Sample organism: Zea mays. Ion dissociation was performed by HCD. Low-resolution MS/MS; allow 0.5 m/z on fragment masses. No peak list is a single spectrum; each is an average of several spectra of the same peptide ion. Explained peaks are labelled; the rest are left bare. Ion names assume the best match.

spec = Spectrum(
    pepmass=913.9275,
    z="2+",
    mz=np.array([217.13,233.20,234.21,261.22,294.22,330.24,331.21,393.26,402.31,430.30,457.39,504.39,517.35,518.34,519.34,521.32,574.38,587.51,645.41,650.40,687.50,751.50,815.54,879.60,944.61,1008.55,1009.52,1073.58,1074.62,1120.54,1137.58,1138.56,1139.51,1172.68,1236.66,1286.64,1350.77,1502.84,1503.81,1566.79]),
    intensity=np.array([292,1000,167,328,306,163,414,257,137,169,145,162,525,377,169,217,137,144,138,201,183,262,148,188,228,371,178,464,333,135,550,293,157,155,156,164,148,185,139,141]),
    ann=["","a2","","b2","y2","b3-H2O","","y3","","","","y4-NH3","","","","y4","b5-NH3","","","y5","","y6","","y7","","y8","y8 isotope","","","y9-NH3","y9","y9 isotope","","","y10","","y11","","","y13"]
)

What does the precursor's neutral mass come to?
(m/z − 1.00728) × 2 = 1825.840 Da.

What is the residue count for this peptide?
Peptide length = 15 residues.

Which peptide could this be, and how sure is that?
FISENVEEQTEQVM(+15.99)K
Estimated probability: 0.99